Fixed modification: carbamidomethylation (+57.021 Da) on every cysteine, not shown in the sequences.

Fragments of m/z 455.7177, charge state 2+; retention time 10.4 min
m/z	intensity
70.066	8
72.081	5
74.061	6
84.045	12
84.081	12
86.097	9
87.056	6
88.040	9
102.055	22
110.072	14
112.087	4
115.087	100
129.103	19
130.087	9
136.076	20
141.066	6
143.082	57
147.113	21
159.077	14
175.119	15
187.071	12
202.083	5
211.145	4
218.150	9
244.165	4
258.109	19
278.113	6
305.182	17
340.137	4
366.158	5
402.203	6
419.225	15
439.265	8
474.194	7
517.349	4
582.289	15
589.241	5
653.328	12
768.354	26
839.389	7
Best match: AADAYNSAK (confidence 0.99)
Chemical formula: C38H59N11O15 | Theoretical neutral mass: 909.4192 Da | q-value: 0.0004 | Protein: Plant Late Embryo Abundant (LEA) related (lea-1, H2FLL1) | Protein positions: 573-581 | Protein's organism: Caenorhabditis elegans | Observed mass: 909.421 Da
Annotated peaks: 147.11 (y1), 218.15 (y2), 305.18 (y3), 419.23 (y4), 582.29 (y5), 653.33 (y6), 768.35 (y7), 839.39 (y8), 143.08 (b2), 258.11 (b3), 129.10 (y1-H2O), 130.09 (y1-NH3), 402.20 (y4-NH3), 474.19 (b5-H2O), 115.09 (a2), 141.07 (SA-H2O internal), 159.08 (SA internal), 187.07 (AD internal), 202.08 (NS internal), 278.11 (YN internal), 84.08 (immonium K-NH3), 87.06 (immonium N), 88.04 (immonium D), 136.08 (immonium Y)

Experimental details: The study covers Caenorhabditis elegans and Homo sapiens. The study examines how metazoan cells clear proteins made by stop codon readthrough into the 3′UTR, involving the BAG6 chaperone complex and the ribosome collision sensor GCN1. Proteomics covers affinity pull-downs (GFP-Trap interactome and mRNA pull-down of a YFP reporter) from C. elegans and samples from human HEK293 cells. The protein sample was treated with trypsin for digestion. Acquisition details: instrument Q Exactive HF, fragmentation HCD.